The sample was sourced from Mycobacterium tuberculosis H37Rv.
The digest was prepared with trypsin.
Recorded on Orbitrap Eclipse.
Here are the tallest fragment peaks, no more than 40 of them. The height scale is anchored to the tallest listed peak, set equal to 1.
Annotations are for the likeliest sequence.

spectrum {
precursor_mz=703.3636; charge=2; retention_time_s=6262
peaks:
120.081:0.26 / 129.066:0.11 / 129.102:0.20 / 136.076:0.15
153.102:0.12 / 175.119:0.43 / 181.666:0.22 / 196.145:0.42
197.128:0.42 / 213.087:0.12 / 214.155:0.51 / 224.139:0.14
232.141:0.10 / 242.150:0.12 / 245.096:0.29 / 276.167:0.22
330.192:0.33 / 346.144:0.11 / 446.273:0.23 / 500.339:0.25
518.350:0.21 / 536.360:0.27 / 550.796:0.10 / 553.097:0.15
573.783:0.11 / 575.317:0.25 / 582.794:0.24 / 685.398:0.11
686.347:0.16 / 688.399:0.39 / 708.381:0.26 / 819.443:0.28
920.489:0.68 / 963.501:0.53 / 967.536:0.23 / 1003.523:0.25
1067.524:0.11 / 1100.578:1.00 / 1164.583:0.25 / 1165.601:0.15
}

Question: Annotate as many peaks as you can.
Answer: 175.12 y1 | 214.16 a2 | 224.14 b2-H2O | 232.14 y2 | 242.15 b2 | 346.14 internal PM(ox)T | 446.27 y4 | 550.80 y10-CH4SO^2 | 573.78 y10-H2O^2 | 575.32 y5 | 582.79 y10^2 | 688.40 y6 | 819.44 y7 | 920.49 y8 | 1003.52 y9-CH4SO | 1067.52 y9 | 1100.58 y10-CH4SO | 1164.58 y10

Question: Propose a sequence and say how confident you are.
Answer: QLPM(ox)TMLETIGR
Probability: 0.99

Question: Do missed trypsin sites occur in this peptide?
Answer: Zero.